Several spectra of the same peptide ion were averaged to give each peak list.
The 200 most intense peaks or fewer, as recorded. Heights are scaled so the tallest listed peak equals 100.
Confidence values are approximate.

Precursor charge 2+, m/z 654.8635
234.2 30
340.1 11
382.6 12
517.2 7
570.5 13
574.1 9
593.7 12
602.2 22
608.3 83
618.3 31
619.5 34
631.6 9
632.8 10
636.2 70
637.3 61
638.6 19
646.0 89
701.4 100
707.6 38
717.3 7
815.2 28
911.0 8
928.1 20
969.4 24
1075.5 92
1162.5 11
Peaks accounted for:
y2 +SQ: 234.2
y5 +NLF: 608.3
y6 +V: 707.6
y8 +DF: 969.4
b3 +LLL: 340.1
b5 +DF: 602.2
b6 +V: 701.4
b7 +N: 815.2
b9 +LF: 1075.5
b10 +S: 1162.5
precursor-H2O(2+): 646.0
Sequence: LLLDFVNLFSQ
Match probability: 0.99
Mods: none | Species: Schizosaccharomyces pombe

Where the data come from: The analysed material came from Schizosaccharomyces pombe. Fragmentation mode: CID. Fragment tolerance: 0.5 m/z.